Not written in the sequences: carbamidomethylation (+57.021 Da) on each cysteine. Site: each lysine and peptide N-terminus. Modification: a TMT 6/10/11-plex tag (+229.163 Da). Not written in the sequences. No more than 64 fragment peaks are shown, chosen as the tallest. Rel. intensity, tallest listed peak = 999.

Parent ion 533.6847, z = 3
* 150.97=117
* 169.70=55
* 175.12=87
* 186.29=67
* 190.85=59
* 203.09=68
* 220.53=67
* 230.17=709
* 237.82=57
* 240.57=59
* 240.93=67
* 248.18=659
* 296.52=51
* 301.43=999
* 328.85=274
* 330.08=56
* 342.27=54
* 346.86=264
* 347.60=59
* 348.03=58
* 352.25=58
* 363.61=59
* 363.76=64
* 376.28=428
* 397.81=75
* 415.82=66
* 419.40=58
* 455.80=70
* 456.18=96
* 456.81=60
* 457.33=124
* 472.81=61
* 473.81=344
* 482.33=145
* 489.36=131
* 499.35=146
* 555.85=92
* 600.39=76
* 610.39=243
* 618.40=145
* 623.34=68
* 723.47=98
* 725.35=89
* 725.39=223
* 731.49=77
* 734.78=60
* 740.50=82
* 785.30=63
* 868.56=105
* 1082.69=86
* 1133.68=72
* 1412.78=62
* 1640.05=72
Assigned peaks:
intact tag 230.17
y1 376.28
b2-17 482.33
y2 489.36
b2 499.35
b7^2+ 555.85
y3-18 600.39
b3-17 610.39
y3 618.40
b4-17 723.47
y4 731.49
b4 740.50
b5 868.56
y7-18 1082.69
Proposed peptide: LRQLQLELK
Confidence in the match: 0.99
Alternatives: none
Mods: only the fixed ones | Molecular formula: C67[13C]8H133N17[15N]2O18 | Monoisotopic mass: 1598.0285 Da | Precursor mass error: +2.4 ppm | Explained intensity: 34% | Backbone bonds with an ion: 6 of 8 | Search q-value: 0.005 | Source protein: Coronin-2B (Coro2b, Q8BH44) | Protein positions: 463-471 | Protein's organism: Mus musculus

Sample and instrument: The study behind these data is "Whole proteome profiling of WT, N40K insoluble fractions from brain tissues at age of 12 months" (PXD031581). organism=Mus musculus. Hippocampus extracted with RIPA; insoluble pellet in 8 M urea/2% SDS, in-gel digestion, TMT labeling, basic pH RP-HPLC into 80 fractions, 2.5 h C18 nanoLC gradient, Q Exactive HF data-dependent MS/MS. Experimental condition: run type: fraction series; material: hippocampus; time: 12 months of age; extract: RIPA-insoluble fraction (8 M urea, 2% SDS); tmt mix: wild type and N40K transgenic; fraction: 29. Protease used: trypsin. These are HCD spectra acquired on Q Exactive HF.